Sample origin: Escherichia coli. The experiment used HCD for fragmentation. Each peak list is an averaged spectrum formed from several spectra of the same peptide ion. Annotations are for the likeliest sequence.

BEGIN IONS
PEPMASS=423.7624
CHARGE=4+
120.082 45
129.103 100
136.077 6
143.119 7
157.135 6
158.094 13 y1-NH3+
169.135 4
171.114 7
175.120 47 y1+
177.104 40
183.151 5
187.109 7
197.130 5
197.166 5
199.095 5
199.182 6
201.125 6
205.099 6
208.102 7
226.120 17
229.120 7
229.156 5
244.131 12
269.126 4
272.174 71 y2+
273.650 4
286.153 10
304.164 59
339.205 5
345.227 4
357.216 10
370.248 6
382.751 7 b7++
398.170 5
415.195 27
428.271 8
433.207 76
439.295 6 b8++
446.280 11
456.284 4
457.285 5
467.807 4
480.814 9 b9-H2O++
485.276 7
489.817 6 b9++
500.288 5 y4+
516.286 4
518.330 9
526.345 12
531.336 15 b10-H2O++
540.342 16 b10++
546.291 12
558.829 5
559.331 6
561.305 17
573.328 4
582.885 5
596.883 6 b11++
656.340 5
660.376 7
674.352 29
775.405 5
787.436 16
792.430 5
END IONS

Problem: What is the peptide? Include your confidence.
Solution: RGARPLLLTTLIDPR
Probability correct: 99%